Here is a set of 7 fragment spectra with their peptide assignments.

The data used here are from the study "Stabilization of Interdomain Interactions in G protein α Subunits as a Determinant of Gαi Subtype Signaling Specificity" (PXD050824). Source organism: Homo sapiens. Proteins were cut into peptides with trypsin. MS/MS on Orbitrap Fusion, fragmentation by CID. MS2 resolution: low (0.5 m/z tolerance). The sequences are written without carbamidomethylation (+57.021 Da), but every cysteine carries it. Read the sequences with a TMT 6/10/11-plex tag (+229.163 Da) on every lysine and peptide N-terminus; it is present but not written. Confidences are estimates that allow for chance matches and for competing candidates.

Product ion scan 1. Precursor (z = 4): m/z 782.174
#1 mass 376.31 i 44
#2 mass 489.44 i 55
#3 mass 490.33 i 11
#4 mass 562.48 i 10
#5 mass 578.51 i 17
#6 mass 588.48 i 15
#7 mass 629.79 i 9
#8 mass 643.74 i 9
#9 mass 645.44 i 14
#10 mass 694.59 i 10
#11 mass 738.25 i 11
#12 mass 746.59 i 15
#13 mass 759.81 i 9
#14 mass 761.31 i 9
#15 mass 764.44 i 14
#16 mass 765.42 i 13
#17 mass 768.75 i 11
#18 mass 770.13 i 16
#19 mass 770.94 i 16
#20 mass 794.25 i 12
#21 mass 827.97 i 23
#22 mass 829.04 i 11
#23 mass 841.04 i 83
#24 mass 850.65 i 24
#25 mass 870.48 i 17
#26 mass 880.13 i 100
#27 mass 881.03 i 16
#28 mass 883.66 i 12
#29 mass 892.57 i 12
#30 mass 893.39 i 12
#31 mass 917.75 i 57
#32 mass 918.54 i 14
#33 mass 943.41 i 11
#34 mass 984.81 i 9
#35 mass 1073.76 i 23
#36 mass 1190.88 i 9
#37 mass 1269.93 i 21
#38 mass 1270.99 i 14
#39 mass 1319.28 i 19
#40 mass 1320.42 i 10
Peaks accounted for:
| m/z | ion |
|---|---|
| 376.31 | y1 +K |
| 489.44 | y2 +L |
| 588.48 | y3 +V |
| 645.44 | y4 +G |
| 746.59 | y5 +T |
| 578.51 | b9++ |
| 694.59 | b11++ +MT |
| 850.65 | b14++ +ALQ |
| 943.41 | b16++ +GE |
| 1073.76 | b18++ +ME |
| 1190.88 | b20++ +YA |
| 1269.93 | b22++ +TG |
| 1319.28 | b23++ +V |
| 490.33 | y2 isotope |
Possible sequences:
* DRGNVASLIMTALQGEMEYATGVLK 0.99
Elemental formula: C130[13C]8H231N33[15N]2O42S2
Monoisotopic mass: 3124.6666 Da
Bonds covered: 10 of 24
From protein: Plexin-A1 (PLXNA1, Q9UIW2)
Location: 1385-1409

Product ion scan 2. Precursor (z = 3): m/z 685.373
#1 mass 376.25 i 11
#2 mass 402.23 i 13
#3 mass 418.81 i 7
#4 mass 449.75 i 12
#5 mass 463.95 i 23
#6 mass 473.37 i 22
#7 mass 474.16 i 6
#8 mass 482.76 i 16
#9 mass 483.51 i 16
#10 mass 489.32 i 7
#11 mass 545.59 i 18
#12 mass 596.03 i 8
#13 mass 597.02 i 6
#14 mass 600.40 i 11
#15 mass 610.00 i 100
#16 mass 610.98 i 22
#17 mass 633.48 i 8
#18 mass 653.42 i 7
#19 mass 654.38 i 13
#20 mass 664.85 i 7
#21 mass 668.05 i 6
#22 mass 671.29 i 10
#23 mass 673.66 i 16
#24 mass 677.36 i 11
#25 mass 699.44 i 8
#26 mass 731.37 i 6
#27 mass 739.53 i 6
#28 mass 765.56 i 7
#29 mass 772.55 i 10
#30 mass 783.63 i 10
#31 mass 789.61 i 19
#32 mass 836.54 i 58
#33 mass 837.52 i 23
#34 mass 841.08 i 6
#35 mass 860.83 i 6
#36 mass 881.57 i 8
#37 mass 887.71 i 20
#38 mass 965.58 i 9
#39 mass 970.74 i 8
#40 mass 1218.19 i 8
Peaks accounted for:
| m/z | ion |
|---|---|
| 376.25 | y1 +K |
| 489.32 | y2 +I |
| 739.53 | y4 +SY |
| 836.54 | y5 +P |
| 418.81 | y5++ |
| 965.58 | y6 +E |
| 483.51 | y6++ |
| 633.48 | y8++ +HY |
| 789.61 | b5 |
| 463.95 | b6++ +H |
| 545.59 | b7++ +Y |
| 610.00 | b8++ +E |
| 783.63 | b11++ +PSY |
| 402.23 | a2 |
| 837.52 | y5 isotope |
Possible sequences:
* TVLMDHYEPSYIK 0.99
Elemental formula: C89[13C]8H150N18[15N]2O26S
Monoisotopic mass: 2053.0960 Da
Bonds covered: 7 of 12
From protein: Leucine-rich repeats and immunoglobulin-like domains protein 3 (LRIG3, Q6UXM1)
Location: 954-966

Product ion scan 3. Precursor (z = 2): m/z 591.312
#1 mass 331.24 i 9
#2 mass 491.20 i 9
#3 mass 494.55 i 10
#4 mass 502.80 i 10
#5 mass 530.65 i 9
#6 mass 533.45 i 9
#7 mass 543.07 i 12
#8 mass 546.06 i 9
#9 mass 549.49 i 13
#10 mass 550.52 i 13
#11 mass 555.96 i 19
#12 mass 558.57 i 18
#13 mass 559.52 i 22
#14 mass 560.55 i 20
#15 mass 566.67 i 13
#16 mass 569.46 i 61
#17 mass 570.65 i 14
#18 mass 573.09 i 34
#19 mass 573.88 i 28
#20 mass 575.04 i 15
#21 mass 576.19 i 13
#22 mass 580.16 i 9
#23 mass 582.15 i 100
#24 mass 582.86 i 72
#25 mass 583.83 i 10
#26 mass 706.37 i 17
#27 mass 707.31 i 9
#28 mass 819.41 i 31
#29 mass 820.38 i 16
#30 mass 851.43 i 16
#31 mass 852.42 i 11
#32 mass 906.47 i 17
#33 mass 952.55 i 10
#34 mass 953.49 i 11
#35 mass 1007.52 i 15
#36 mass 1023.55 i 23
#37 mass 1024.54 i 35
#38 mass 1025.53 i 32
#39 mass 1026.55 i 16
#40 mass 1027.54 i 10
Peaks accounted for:
| m/z | ion |
|---|---|
| 533.45 | y5 |
| 851.43 | y8 +CGT |
| 331.24 | b1 +T |
| 491.20 | b2 +C |
| 706.37 | b5 +GTG |
| 819.41 | b6 +I |
| 906.47 | b7 +S |
| 1007.52 | b8 +T |
| 582.15 | parent-H2O++ |
| 707.31 | b5 isotope |
| 820.38 | b6 isotope |
| 852.42 | y8 isotope |
Possible sequences:
* TCGTGISTR 0.99
Elemental formula: C44[13C]4H85N14[15N]O17S
Monoisotopic mass: 1180.6073 Da
Bonds covered: 7 of 8
From protein: CCN family member 1 (CCN1, O00622)
Location: 242-250

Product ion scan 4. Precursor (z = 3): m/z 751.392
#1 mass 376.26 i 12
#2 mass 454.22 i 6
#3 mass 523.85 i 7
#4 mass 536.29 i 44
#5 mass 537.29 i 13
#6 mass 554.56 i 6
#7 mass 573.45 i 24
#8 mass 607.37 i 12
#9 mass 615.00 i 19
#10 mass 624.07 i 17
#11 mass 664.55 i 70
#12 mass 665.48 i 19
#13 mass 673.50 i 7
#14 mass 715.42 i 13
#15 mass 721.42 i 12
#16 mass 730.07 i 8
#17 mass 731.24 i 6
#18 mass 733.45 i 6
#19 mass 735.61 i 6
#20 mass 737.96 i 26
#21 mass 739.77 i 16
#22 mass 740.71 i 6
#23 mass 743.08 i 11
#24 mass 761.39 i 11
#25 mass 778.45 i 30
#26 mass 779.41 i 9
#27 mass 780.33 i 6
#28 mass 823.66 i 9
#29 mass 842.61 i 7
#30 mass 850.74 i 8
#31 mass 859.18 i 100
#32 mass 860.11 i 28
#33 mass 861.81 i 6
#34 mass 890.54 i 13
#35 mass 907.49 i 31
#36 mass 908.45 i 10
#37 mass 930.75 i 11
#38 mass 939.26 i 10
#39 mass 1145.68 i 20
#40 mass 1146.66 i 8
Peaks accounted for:
| m/z | ion |
|---|---|
| 376.26 | y1 +K |
| 536.29 | y2 +C |
| 607.37 | y3 +A |
| 721.42 | y4 +N |
| 778.45 | y5 +G |
| 907.49 | y6 +E |
| 454.22 | y6++ |
| 554.56 | y8++ +TV |
| 523.85 | b7++ |
| 1145.68 | b8 +V |
| 573.45 | b8++ |
| 624.07 | b9++ +T |
| 673.50 | b10++ +V |
| 737.96 | b11++ +E |
| 823.66 | b13++ +GN |
| 859.18 | b14++ +A |
| 939.26 | b15++ +C |
| 761.39 | y5-NH3 |
| 890.54 | y6-NH3 |
| 615.00 | b9-H2O++ |
| 664.55 | b10-H2O++ |
| 537.29 | y2 isotope |
| 779.41 | y5 isotope |
| 908.45 | y6 isotope |
| 1146.66 | b8 isotope |
Possible sequences:
* MELSLENVTVEGNACK 0.90
Elemental formula: C89[13C]8H164N22[15N]2O32S2
Monoisotopic mass: 2251.1594 Da
Bonds covered: 9 of 15
From protein: Telomere-associated protein RIF1 (RIF1, Q5UIP0)
Location: 1890-1905

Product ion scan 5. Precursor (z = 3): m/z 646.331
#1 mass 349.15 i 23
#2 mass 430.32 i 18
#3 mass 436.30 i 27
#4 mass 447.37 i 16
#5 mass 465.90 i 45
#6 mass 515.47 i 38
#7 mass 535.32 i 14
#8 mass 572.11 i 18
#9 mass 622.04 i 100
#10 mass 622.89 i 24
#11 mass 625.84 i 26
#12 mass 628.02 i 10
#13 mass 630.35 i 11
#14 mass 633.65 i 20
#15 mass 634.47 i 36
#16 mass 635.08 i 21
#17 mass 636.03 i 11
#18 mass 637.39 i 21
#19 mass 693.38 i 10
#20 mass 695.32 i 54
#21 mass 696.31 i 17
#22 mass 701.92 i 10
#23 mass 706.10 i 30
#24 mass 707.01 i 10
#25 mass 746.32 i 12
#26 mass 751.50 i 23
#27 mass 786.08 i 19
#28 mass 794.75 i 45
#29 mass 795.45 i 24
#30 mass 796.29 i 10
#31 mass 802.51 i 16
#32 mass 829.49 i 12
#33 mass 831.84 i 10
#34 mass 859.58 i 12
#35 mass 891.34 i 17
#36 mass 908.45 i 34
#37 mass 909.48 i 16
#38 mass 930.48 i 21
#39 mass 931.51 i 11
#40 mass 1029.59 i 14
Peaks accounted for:
| m/z | ion |
|---|---|
| 349.15 | y3 +SSR |
| 436.30 | y4 +S |
| 535.32 | y5 +V |
| 695.32 | y6 +C |
| 908.45 | y8 +NV |
| 802.51 | b5 |
| 859.58 | b6 +G |
| 930.48 | b7 +A |
| 465.90 | b7++ |
| 1029.59 | b8 +V |
| 515.47 | b8++ |
| 622.04 | b10++ +NV |
| 701.92 | b11++ +C |
| 751.50 | b12++ +V |
| 786.08 | b13-H2O++ |
| 829.49 | b14-H2O++ |
| 794.75 | b13++ or y7 |
| 696.31 | y6 isotope |
| 909.48 | y8 isotope |
| 931.51 | b7 isotope |
Possible sequences:
* LCEGIGAVNVCVSSSR 0.99
Elemental formula: C76[13C]4H138N23[15N]O27S2
Monoisotopic mass: 1935.9709 Da
Bonds covered: 8 of 15
From protein: Keratin, type II cuticular Hb1 (KRT81, Q14533)
Location: 417-432

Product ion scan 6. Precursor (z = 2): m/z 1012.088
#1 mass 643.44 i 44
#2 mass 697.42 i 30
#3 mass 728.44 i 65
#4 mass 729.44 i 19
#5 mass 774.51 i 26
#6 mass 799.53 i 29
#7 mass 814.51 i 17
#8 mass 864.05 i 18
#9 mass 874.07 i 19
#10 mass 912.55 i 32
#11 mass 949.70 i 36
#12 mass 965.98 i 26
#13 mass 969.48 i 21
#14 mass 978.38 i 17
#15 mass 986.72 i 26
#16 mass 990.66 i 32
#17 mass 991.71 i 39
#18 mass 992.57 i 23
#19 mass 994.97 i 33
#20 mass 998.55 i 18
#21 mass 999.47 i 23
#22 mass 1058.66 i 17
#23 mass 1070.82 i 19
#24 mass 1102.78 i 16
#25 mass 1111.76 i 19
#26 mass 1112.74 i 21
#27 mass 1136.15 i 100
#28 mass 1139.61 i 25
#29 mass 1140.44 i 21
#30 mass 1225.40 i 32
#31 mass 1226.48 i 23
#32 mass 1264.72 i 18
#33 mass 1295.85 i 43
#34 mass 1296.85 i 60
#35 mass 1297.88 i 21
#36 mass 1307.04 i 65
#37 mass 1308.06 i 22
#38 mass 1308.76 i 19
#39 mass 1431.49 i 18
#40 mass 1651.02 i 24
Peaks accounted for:
| m/z | ion |
|---|---|
| 697.42 | y7 |
| 998.55 | y10 +TVT |
| 1111.76 | y11 +L |
| 1295.85 | y13 +AI |
| 728.44 | b6 |
| 799.53 | b7 +A |
| 912.55 | b8 +I |
| 1308.76 | b12-H2O |
| 729.44 | b6 isotope |
Possible sequences:
* GSPAADAILTVTPAAAVLR 0.90
Elemental formula: C87[13C]4H156N23[15N]O27
Monoisotopic mass: 2022.1676 Da
Bonds covered: 5 of 18
From protein: Protein ELFN1 (ELFN1, P0C7U0)
Location: 673-691

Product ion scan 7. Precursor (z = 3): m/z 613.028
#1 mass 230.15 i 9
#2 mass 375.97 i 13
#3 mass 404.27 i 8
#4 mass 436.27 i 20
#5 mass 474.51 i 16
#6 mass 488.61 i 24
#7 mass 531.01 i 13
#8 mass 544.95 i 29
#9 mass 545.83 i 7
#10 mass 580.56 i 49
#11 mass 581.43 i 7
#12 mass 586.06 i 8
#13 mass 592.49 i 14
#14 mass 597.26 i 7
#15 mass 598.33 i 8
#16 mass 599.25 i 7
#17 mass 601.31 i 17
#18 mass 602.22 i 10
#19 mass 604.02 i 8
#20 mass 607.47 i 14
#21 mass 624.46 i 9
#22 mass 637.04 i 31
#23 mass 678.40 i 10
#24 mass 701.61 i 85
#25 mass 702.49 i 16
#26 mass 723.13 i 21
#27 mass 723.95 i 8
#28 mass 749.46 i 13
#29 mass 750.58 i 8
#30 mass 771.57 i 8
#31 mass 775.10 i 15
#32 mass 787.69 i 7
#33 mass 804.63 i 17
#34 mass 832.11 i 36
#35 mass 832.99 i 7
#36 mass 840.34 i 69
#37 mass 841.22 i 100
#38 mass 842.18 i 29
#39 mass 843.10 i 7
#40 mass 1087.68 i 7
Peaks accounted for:
| m/z | ion |
|---|---|
| 436.27 | y3 +FNR |
| 678.40 | y5 +LE |
| 749.46 | y6 +A |
| 1087.68 | y10 |
| 723.13 | y11++ +K |
| 404.27 | b3++ +YKG |
| 488.61 | b5++ +PA |
| 580.56 | b7++ +LA |
| 637.04 | b8++ +L |
| 701.61 | b9++ +E |
| 775.10 | b10++ +F |
| 832.11 | b11++ +N |
| 607.47 | parent-H2O+++ |
Possible sequences:
* YKGPALALEFNR 0.99
Elemental formula: C80[13C]8H139N19[15N]2O21
Monoisotopic mass: 1836.0663 Da
Bonds covered: 10 of 11
From protein: 3'-5' exoribonuclease HELZ2 (HELZ2, Q9BYK8)
Location: 565-576